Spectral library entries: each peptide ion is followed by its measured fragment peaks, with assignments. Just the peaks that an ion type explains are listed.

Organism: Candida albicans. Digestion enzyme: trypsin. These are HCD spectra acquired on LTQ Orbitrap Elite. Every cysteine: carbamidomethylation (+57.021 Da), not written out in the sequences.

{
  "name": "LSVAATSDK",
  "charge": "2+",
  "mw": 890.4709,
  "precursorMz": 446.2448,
  "mz": [129.103,130.088,143.119,147.114,159.114,171.114,173.093,173.130,183.114,187.109,201.125,244.130,258.146,262.141,282.184,331.163,337.675,349.174,450.222,503.251,521.260,574.286,592.298,691.367,760.384,778.400],
  "I": [65.07,18.71,16.05,31.43,23.54,13.73,8.03,58.08,15.19,14.91,50.68,14.77,12.75,21.68,14.80,8.73,9.07,45.60,39.33,10.28,51.89,7.51,100.00,60.59,9.08,71.26],
  "label": ["y1-H2O","y1-NH3","int. VA-CO","y1","int. SV-CO","int. VA","int. AT","a2","b2-H2O","int. SV","b2","y2-H2O","int. SVA","y2","b3-H2O","y3-H2O","y7-NH3++","y3","y4","y5-H2O","y5","y6-H2O","y6","y7","y8-H2O","y8"]
}
Confidence: almost certain, 99%

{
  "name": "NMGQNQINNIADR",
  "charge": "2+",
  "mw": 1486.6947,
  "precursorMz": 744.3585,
  "mz": [101.072,104.054,175.120,186.088,218.097,229.065,243.110,246.092,286.086,290.148,300.132,303.114,361.186,431.173,474.270,528.191,588.314,656.250,685.331,702.357,815.441,926.477,943.500,1040.519,1057.545,1185.602,1225.599,1242.625],
  "I": [13.77,26.07,86.77,19.00,68.79,19.36,21.48,69.72,12.11,24.98,8.54,19.04,62.48,10.66,18.12,8.51,28.43,8.00,11.56,100.00,72.44,16.12,37.82,15.25,68.97,11.99,15.84,64.15],
  "label": ["Imm-Q","Imm-M","y1","int. GQ","a2","b2-NH3","int. QN","b2","b3-NH3","y2","int. GQN","b3","y3","b4","y4","b5-NH3","y5","b6-NH3","y6-NH3","y6","y7","y8-NH3","y8","y9-NH3","y9","y10","y11-NH3","y11"]
}
Confidence: almost certain, 99%

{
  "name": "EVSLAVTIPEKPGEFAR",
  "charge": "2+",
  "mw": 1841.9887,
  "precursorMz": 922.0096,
  "mz": [120.081,171.114,175.120,185.130,201.125,215.141,227.105,229.119,254.152,272.161,298.141,316.152,355.201,371.233,411.227,429.238,482.264,500.275,515.774,599.348,676.345,682.383,804.438,1013.508,1030.538,1143.618,1244.672,1343.738,1414.779],
  "I": [8.69,5.64,13.24,4.67,20.68,4.17,4.48,11.35,6.64,12.48,17.81,12.72,6.22,6.52,15.25,7.26,12.51,16.83,6.44,3.45,18.60,10.98,11.51,5.55,100.00,17.81,34.91,19.70,11.02],
  "label": ["Imm-F","int. AV","y1","int. LA","a2","int. TI","int. PE","b2","int. SLA-H2O","int. SLA","b3-H2O","b3","int. PEK","int. VSLA","b4-H2O","b4","b5-H2O","b5","y9++","b6","y6","b7-H2O","y7","y9-NH3","y9","y10","y11","y12","y13"]
}
Confidence: almost certain, 99%